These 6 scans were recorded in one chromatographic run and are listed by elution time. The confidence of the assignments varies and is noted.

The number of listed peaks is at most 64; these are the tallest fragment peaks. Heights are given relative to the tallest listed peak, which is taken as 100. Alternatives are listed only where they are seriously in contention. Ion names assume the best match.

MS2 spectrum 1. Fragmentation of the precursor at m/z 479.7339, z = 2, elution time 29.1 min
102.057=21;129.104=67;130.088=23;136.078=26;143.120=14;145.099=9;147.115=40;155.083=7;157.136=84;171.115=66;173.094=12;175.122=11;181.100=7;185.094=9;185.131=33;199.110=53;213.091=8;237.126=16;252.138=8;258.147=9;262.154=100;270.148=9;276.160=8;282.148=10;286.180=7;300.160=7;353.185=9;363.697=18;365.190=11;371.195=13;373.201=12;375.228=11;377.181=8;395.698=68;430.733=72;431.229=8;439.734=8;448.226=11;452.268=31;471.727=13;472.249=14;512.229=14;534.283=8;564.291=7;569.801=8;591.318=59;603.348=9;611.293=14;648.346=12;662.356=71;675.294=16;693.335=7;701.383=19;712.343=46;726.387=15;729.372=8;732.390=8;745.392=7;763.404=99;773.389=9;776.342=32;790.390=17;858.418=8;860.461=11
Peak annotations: none
Proposed peptide: not identified

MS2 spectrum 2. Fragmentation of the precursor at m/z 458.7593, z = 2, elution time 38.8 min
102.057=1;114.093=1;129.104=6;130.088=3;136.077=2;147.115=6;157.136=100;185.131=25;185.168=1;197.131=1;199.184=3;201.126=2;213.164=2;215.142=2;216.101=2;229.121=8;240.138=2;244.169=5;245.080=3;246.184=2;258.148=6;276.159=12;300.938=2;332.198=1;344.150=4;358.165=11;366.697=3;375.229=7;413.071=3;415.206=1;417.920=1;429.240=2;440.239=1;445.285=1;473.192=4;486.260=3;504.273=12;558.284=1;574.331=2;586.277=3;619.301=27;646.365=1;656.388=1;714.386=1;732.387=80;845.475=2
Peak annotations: y1 at 147.115, y2 at 276.159, y3 at 375.229, y4 at 504.273, y5 at 619.301, y6 at 732.387, y6 2+ at 366.697, y7 at 845.475, b2 at 185.131, y1-H2O at 129.104, y1-NH3 at 130.088, y2-H2O at 258.148, y4-H2O at 486.260, a2 at 157.136, internal-ID-CO at 201.126, internal-ID at 229.121, internal-DE at 245.080, internal-DEV at 344.150, internal-IDE at 358.165, internal-DEVE at 473.192, imm(E) at 102.057
Proposed peptide: AIIDEVEK - 99%

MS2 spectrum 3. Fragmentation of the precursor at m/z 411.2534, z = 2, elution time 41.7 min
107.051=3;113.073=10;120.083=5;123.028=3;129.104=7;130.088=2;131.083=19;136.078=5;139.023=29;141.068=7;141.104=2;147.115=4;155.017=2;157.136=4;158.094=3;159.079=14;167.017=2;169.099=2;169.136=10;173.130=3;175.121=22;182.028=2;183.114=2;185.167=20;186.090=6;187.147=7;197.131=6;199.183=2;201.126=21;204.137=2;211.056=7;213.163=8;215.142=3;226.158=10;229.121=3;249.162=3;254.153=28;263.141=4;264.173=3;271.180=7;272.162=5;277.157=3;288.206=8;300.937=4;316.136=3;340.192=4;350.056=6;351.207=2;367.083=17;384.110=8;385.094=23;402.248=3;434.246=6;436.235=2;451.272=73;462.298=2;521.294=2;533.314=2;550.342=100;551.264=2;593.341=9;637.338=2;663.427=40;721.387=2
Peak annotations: y1 at 175.121, y2 at 288.206, y3 at 451.272, y4 at 550.342, y5 at 663.427, b2 at 159.079, b3 at 272.162, y1-NH3 at 158.094, y2-NH3 at 271.180, y3-NH3 at 434.246, y4-NH3 at 533.314, b2-H2O at 141.068, b3-H2O at 254.153, a2 at 131.083, prec-H2O 2+ at 402.248, internal-IV-CO at 185.167, internal-TI-CO at 187.147, internal-TI-H2O at 197.131, internal-IV at 213.163, internal-TI at 215.142, internal-YL-CO at 249.162, internal-VY at 263.141, internal-YL at 277.157, imm(Y) at 136.078
Proposed peptide: GTIVYLR - 85%

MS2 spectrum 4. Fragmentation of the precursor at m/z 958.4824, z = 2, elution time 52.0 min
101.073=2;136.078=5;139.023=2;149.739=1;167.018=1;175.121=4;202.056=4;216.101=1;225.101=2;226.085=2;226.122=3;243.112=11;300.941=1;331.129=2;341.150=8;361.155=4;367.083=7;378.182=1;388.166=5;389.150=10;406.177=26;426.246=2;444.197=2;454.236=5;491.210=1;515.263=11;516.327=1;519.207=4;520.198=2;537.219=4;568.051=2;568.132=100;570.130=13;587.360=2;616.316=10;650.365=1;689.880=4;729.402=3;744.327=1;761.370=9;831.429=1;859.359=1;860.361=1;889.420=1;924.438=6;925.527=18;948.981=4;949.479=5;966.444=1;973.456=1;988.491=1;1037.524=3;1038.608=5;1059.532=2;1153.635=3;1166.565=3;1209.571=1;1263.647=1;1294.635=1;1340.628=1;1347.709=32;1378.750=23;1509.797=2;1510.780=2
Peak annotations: none
Proposed peptide: not identified

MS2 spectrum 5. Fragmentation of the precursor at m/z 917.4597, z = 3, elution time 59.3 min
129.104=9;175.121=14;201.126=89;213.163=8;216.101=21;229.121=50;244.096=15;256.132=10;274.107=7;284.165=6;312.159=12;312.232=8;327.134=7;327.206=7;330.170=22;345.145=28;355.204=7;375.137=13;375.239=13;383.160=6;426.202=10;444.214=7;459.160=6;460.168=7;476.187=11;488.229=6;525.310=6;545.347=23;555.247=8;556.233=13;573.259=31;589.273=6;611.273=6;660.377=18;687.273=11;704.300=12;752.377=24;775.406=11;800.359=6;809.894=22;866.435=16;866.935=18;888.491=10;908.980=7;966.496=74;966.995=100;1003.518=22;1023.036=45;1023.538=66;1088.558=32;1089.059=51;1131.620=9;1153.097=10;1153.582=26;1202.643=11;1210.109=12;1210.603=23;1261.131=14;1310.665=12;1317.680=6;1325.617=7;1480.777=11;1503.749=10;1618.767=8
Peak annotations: none
Proposed peptide: none found

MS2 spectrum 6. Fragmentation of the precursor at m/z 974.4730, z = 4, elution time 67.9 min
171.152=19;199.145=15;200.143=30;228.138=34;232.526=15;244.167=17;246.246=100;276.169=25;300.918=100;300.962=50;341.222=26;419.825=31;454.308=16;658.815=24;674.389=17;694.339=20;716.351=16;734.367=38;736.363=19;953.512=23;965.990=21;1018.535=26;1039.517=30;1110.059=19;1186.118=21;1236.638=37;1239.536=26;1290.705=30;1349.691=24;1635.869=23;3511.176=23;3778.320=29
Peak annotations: none
Proposed peptide: unidentified

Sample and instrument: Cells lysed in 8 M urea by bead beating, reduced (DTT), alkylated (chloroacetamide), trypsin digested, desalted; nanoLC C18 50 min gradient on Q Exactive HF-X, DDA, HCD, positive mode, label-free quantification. Experimental condition: material: bacterial cells; medium: meat simulation medium; time: exponential growth phase. Proteolysis: trypsin. Instrument and fragmentation method: Q Exactive HF-X, HCD.